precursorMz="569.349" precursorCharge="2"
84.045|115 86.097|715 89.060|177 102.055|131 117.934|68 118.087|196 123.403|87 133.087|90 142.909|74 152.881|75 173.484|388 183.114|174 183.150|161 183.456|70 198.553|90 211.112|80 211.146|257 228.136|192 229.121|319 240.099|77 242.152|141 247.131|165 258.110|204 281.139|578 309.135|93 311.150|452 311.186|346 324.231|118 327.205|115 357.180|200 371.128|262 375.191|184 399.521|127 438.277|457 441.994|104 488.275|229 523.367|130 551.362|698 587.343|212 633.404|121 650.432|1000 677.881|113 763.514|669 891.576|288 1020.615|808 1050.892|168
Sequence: PLINIVIQEV
Chance of being right: 99%
Other possibilities: nothing close
Modifications: none
Bond coverage: 8 of 9
Protein match: Ligand of Numb protein X 2 (LNX2, Q8N448)
Protein positions: 256-265
Taxon: Homo sapiens
Precursor neutral mass: 1136.683 Da
Fragment matches: y(1) (118.087), y(2) (247.131), y(3) (375.191), y(4) (488.275), y(5) (587.343), b(2) (211.146), b(3) (324.231), b(4) (438.277), b(5) (551.362), b(6) (650.432), b(7) (763.514), b(8) (891.576), b(9) (1020.615), y(2)-H2O (229.121), y(3)-H2O (357.180), b(6)-NH3 (633.404), a(2) (183.150), a(5) (523.367), internal IN (228.136), internal QE-H2O (240.099), internal IQ (242.152), internal QE (258.110), internal NIV (327.205), imm E-H2O (84.045), imm L/I (86.097), imm E (102.055)

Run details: The sample under study is from Homo sapiens. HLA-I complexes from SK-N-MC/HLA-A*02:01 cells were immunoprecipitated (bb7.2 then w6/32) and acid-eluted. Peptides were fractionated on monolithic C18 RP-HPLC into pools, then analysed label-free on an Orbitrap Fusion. Conditions of this sample: run type: fraction series; strain: SK-N-MC expressing HLA-A*02:01; material: cells; health: Ewing sarcoma; treatment: untreated; extract: HLA class I peptides (bb7.2 immunoprecipitation); fraction: 2. Digestion enzyme: none used. The instrument was Orbitrap Fusion.